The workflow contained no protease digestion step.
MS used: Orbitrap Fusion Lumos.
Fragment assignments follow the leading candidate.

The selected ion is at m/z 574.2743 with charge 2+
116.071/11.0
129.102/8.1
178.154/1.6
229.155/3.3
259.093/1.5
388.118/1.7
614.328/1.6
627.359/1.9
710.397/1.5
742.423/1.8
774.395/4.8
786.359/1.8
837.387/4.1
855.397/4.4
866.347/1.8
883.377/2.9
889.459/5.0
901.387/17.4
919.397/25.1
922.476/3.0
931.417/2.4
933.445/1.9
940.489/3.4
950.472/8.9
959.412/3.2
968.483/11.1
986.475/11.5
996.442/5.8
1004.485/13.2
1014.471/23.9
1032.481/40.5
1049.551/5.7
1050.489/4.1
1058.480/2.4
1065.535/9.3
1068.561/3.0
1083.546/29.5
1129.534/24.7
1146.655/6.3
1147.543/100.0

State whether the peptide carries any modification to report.
Yes, it is modified: oxidation on M3.

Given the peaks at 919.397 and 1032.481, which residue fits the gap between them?
The residue mass of leucine or isoleucine (L/I) is 113.084, which matches the gap of 113.084.

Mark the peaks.
116.071  y_1 +P
229.155  y_2 +L
614.328  y_5 +RND
742.423  y_6 +K
889.459  y_7 +M(+15.99)
259.093  b_2 +EE
919.397  b_7
1032.481  b_8 +L
388.118  b_3-H2O
786.359  b_6-H2O
855.397  b_7-CH4SO
901.387  b_7-H2O
968.483  b_8-CH4SO
1014.471  b_8-H2O
1004.485  a_8
1147.543  p

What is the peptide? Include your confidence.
{"EEM(+15.99)KRNDLP": "99%"}

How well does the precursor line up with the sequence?
The error is +0.1 ppm, given a calculated m/z of 574.2742.

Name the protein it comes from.
eIF5-mimic protein 1 (BZW2, Q9Y6E2), residues 281 to 289.

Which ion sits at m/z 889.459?
m/z 889.459 represents y_7, namely the last 7 residues (MKRNDLP), charge 1+.